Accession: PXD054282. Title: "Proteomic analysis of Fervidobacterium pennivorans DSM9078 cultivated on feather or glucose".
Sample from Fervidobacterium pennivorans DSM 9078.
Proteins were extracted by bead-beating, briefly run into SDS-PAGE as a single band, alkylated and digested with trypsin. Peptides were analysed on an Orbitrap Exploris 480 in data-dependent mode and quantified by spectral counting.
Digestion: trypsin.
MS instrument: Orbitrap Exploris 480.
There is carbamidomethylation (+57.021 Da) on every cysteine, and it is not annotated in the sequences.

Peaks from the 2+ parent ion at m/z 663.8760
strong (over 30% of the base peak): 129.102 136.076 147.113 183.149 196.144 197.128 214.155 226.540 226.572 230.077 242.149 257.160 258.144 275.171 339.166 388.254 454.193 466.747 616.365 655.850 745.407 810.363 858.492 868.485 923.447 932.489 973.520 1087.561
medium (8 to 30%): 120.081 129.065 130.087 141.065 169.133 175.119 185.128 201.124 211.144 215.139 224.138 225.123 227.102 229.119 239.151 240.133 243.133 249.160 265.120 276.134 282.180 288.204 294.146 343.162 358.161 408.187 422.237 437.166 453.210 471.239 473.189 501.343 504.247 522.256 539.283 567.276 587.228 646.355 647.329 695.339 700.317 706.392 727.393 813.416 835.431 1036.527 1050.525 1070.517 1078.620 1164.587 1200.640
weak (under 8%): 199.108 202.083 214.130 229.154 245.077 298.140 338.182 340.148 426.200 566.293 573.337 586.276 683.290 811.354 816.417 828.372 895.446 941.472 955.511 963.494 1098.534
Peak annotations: 175.119 = y1+ +R, 288.204 = y2+ +L, 706.392 = y6+, 835.431 = y7+ +E, 932.489 = y8+ +P, 466.747 = y8++, 185.128 = b2+ +LA, 282.180 = b3+ +P, 868.485 = y8-CH4SO+, 1078.620 = y10-CH4SO+
Hits:
1. LAPLPESALM(ox)LR, probability 90%
Modified residues: oxidation on M10
Precursor mass error: -0.2 ppm
Intensity explained: 10%
Backbone bonds with an ion: 7 of 11
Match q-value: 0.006
From protein: Methyl-accepting chemotaxis protein (Ferpe_1352, H9UD36)
Position in protein: 109-120
Organism: Fervidobacterium pennivorans
Residues whose order the peaks leave open: L1-A2, S7-M10
Probably co-isolated: QLNDIEDLIQK, charge 2, m/z 664.86; its peaks: 147.113 = y1+, 242.149 = b2+, 275.171 = y2+, 388.254 = y3+, 501.343 = y4+, 616.365 = y5+, 745.407 = y6+, 828.372 = b7+, 858.492 = y7+, 973.520 = y8+, 1087.561 = y9+, 1200.640 = y10+